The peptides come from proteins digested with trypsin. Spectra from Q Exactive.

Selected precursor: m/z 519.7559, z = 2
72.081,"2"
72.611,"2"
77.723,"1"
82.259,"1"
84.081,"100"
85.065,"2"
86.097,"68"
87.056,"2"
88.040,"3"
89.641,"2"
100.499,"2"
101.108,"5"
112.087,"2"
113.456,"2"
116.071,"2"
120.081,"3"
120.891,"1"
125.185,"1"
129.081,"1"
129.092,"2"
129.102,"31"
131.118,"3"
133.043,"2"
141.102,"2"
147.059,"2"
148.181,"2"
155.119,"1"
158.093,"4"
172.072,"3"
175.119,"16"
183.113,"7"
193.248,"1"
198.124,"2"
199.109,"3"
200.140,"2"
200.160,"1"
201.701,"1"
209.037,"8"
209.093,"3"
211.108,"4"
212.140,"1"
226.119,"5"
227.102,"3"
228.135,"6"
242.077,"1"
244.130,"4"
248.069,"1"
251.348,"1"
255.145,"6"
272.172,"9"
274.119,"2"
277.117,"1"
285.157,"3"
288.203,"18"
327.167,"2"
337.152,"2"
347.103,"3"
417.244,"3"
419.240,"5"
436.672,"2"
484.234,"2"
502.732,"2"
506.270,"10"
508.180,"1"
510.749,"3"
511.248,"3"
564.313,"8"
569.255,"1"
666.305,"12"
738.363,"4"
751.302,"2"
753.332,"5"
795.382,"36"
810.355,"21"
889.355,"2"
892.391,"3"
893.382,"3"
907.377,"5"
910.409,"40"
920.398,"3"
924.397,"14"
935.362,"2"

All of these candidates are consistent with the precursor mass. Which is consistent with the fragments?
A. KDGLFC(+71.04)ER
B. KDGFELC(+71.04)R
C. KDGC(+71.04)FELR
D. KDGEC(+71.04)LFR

It's C: KDGC(+71.04)FELR.

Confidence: 0.90
Peak identities: y1 175.12, y2 288.20, y3 417.24, y4 564.31, y5 738.36, y6 795.38, y7 910.41, b2 244.13, b6 751.30, y1-NH3 158.09, y7-H2O 892.39, y7-NH3 893.38, b2-H2O 226.12, b2-NH3 227.10, a1 101.11, parent-H2O^2+ 510.75, parent-NH3^2+ 511.25, FE internal 277.12, DGC(+71.04) internal 347.10, imm. K-NH3 84.08, imm. L/I 86.10, imm. D 88.04, imm. R-NH3 112.09, imm. F 120.08